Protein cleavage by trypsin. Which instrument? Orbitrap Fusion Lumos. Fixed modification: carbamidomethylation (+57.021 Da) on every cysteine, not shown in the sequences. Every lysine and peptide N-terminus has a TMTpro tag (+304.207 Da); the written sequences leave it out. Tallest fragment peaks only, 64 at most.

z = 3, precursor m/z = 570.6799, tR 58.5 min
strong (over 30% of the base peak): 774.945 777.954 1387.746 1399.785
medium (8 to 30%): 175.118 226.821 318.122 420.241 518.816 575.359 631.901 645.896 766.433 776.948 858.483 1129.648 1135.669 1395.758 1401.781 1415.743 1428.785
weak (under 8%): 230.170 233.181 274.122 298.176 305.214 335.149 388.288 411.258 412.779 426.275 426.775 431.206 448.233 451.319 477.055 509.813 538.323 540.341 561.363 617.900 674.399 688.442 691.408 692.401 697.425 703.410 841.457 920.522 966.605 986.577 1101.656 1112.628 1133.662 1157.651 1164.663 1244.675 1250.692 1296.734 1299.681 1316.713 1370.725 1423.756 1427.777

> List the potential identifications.
- DKPSLIICR [99%]

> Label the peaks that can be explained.
175.118 = y_1, 298.176 = internal-PSL, 305.214 = intact tag, 318.122 = y_2-NH3, 335.149 = y_2, 411.258 = internal-PSLI, 420.241 = b_1, 426.775 = b_2 2+, 431.206 = y_3-NH3, 448.233 = y_3, 509.813 = b_4-H2O 2+, 518.816 = b_4 2+, 575.359 = b_5 2+, 631.901 = b_6 2+, 645.896 = y_8 2+, 674.399 = y_5, 688.442 = b_7 2+, 841.457 = y_7-NH3, 858.483 = y_7

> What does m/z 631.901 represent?
What appears at m/z 631.901 is b_6 2+, namely the first 6 residues (DKPSLI), charge 2+.

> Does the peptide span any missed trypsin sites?
Count: 0.

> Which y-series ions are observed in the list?
y1, y2, y3, y5, y7 and y8.